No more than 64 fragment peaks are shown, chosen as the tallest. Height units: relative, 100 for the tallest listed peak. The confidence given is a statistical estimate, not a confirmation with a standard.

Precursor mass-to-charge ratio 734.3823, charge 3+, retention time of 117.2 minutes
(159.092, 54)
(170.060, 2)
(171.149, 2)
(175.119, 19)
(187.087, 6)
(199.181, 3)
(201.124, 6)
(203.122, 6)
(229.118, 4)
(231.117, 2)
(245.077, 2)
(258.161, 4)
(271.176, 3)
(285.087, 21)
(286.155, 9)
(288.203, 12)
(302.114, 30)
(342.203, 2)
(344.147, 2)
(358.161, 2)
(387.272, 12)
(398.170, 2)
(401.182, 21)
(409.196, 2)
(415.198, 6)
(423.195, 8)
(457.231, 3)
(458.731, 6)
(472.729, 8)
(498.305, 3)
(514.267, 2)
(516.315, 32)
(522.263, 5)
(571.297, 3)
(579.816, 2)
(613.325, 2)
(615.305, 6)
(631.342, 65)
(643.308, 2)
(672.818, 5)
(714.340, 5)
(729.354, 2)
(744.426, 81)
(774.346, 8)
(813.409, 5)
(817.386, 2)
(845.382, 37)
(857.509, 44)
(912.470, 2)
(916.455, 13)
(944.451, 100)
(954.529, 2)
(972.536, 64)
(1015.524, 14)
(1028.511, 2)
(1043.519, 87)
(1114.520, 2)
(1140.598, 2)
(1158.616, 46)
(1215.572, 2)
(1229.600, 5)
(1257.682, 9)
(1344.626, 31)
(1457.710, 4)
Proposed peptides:
#1 MVEREEAVVWDILDEVIR (secure)
PTMs: none
Error: +2.4 ppm
Explained intensity: 93%
Bond coverage: 13 of 17
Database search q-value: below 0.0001
Species: Escherichia coli
Order taken from the database: M1-V2, E3-E6
Interpreted peaks:
159.092	W immonium
175.119	y(1)
201.124	int(VE-CO)
203.122	a(2)
229.118	int(VE)
231.117	b(2)
245.077	int(DE)
258.161	int(VW-CO)
271.176	y(2)-NH3
286.155	int(VW)
288.203	y(2)
302.114	int(WD)
342.203	int(DIL)
344.147	int(DEV)
358.161	int(LDE)
387.272	y(3)
401.182	int(VWD)
415.198	int(WDI)
423.195	b(7)(2+)
457.231	int(DILD)
472.729	b(8)(2+)
498.305	y(4)-H2O
514.267	int(VWDI)
516.315	y(4)
522.263	b(9)(2+)
571.297	y(9)-NH3(2+)
579.816	y(9)(2+)
613.325	y(5)-H2O
615.305	b(10)(2+)
631.342	y(5)
672.818	b(11)(2+)
729.354	b(12)(2+)
744.426	y(6)
774.346	b(6)
817.386	a(7)
845.382	b(7)
857.509	y(7)
916.455	a(8)
944.451	b(8)
954.529	y(8)-H2O
972.536	y(8)
1015.524	a(9)
1043.519	b(9)
1140.598	y(9)-H2O
1158.616	y(9)
1229.600	b(10)
1257.682	y(10)
1344.626	b(11)
1457.710	b(12)

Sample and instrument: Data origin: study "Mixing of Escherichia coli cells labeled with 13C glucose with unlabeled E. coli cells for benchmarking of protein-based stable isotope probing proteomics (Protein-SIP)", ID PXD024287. Species of origin: Escherichia coli. The protein sample was treated with trypsin for digestion. The instrument was Q Exactive Plus, and the fragmentation method was HCD.